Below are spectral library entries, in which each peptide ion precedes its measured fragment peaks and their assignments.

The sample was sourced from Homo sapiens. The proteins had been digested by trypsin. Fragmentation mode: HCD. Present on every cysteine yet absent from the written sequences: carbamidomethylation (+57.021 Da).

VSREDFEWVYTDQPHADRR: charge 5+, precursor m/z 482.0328
BEGIN PEAKS
101.0715  20 "imm(Q)"
102.0558  33 "imm(E)"
104.0535  7
110.0719  9 "imm(H)"
119.0496  8
120.0816  34 "imm(F)"
129.0663  4
129.1022  7
130.0508  4
130.0655  21
131.1727  4
132.0813  9
136.0761  100 "imm(Y)"
137.1166  7
155.1275  7
159.0923  76 "imm(W)"
163.1225  4
166.1145  5 "y2²⁺"
175.1197  28 "y1"
179.2080  4
181.1399  5
183.1496  8
187.0868  9
187.1069  5 "b2"
192.1033  6
199.1817  15
201.1239  64
211.1456  5
227.1756  19
229.1186  15
235.1451  8
241.1340  6
258.1610  7
261.1602  5
265.1184  4 "internal YT"
269.1531  20
298.1203  4
328.1767  6
331.2215  16 "y2"
367.6917  7 "y6-NH3²⁺"
367.7369  97
373.2555  6
376.2010  23 "y6²⁺"
393.1804  5
409.2622  5
431.2242  9 "y7-H2O²⁺"
431.7205  24 "y7-NH3²⁺"
432.2150  8
440.2318  39 "y7²⁺"
447.2149  5
488.2078  7 "internal SRED"
497.7434  19 "y8²⁺"
524.3290  18
548.2693  55 "y9²⁺"
550.3109  9
559.3573  7
587.2765  30 "b5"
620.7932  16 "y10-H2O²⁺"
629.8038  52 "y10²⁺"
637.4133  8
669.3475  43
679.3495  21
734.3480  20 "b6"
734.4639  49
738.3671  6
764.3196  8
768.4208  5
863.3928  45 "b7"
1021.4604  6
1049.4633  14 "b8"
END PEAKS
Estimated probability: 99%

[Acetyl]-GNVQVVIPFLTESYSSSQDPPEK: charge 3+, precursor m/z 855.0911
BEGIN PEAKS
102.0551  6 "imm(E)"
110.0716  5
120.0804  12 "imm(F)"
129.1021  7 "y1-H2O"
130.0863  5 "y1-NH3"
136.0756  27 "imm(Y)"
143.1176  13
147.1132  9 "y1"
171.1133  10
175.1197  3
185.1657  3
196.0721  9 "b2-H2O"
197.0562  6 "b2-NH3"
200.1409  6 "internal VQ-CO"
201.1238  3
203.1024  3
214.0823  41 "b2"
216.0046  3
217.1346  6 "internal PF-CO"
228.1353  11 "internal VQ"
245.1300  10 "internal PF"
250.1196  5
251.1037  3 "internal SY"
258.1461  3 "y2-H2O"
267.1464  4
285.1561  3 "a3"
295.1410  7 "b3-H2O"
312.5702  3
313.1509  19 "b3"
314.5163  3
324.1590  6
327.2028  13 "internal VQV"
330.1778  6
330.2170  4
338.1381  3 "internal SYS"
342.1707  6
348.1591  5
358.2166  8
373.2116  9 "y3"
385.8667  3
389.1324  4
413.2160  3 "a4"
423.2018  8 "b4-H2O"
424.1869  5 "b4-NH3"
430.4380  3
441.2082  19 "b4"
441.2573  3
470.2607  100 "y4"
522.2721  6 "b5-H2O"
523.2595  4
540.2786  32 "b5"
541.2889  5
552.2038  3
562.3087  3
621.3408  4 "b6-H2O"
622.3302  3
639.3475  19 "b6"
640.3610  6
644.8088  4
656.3532  5
657.3416  5
675.3433  3
701.8776  4
713.3623  5
717.9697  4
727.4351  3
734.4436  5
735.4189  5
752.4339  12 "b7"
770.3632  3
800.3954  8
818.5596  3
887.4116  13 "y8"
888.4349  10
906.4466  9
913.5007  8
962.9885  6
974.4385  25 "y9"
975.4742  10
1062.6276  5
1123.6324  7
1137.5504  11
1224.5376  14 "y11"
1225.5823  9
1251.0853  5
1335.6123  5
1342.5756  14
1343.6211  9
1353.6724  12
1378.4159  4
1390.9166  5
1454.6372  14 "y13"
1455.7181  6
1466.8348  7
1467.8105  7
1546.8153  5
1622.3634  3
1811.9249  8
1895.1741  4
1993.7782  5
END PEAKS
Estimated probability: 99%

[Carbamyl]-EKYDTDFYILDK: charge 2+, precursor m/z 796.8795
BEGIN PEAKS
101.1074  1 "imm(K)"
102.0552  6 "imm(E)"
110.0714  3
120.0809  8 "imm(F)"
129.1023  100 "y1-H2O"
130.0864  10 "y1-NH3"
136.0758  24 "imm(Y)"
139.0870  1
145.0608  2 "a1"
147.1128  17 "y1"
155.0816  4
159.0917  6
169.1336  1
173.0557  2 "b1"
175.1190  4
197.1281  2
199.1076  1
199.1804  2
201.1234  8
214.1190  2
217.0818  2
222.1237  4
226.1186  3
227.1024  1
227.1752  2
229.1183  6
232.1405  14
235.1077  1
240.1344  25
244.1294  3 "y2-H2O"
244.1656  2
245.1137  2 "y2-NH3"
247.1444  3
249.1601  4
258.1450  4
262.1399  23 "y2"
263.1026  2
266.1137  9
268.1658  2
274.1547  2
277.1548  4
279.0974  3
283.1444  3
301.1511  3 "b2"
311.1393  4
314.0982  2 "internal DTD-H2O"
320.1605  2
327.2032  5
332.1092  7 "internal DTD"
342.2020  2 "internal ILD"
347.1681  4
357.2141  1 "y3-H2O"
364.1507  5 "internal TDF"
367.2342  1
375.2240  17 "y3"
385.1866  2
397.2461  1
403.1981  3
407.1938  1 "internal KYD"
419.1935  2
421.2085  4
424.2238  1 "internal FYI"
425.2405  2
426.1661  6 "internal DFY"
429.1760  2
436.2542  2
446.2025  2 "b3-H2O"
451.1832  3
464.2146  3 "b3"
479.1775  7 "internal DTDF"
488.3082  8 "y4"
495.1720  4 "internal YDTD"
499.2180  1
518.2226  2
527.2134  3 "internal TDFY"
535.3239  2
539.2498  1 "internal DFYI"
596.2332  1
614.2457  5
618.3209  4
624.2324  2
640.2988  1
642.2409  9
651.3729  4 "y5"
732.2922  1
737.3157  2
747.3632  2
753.5009  1
755.3258  3
760.2811  2
770.3405  2
777.3130  2 "b6-H2O"
805.3060  2
913.4683  2 "y7"
933.3712  1
933.4537  3
1014.5139  2 "y8"
1046.4902  1
1129.5444  3 "y9"
1292.6029  3 "y10"
END PEAKS
Estimated probability: 99%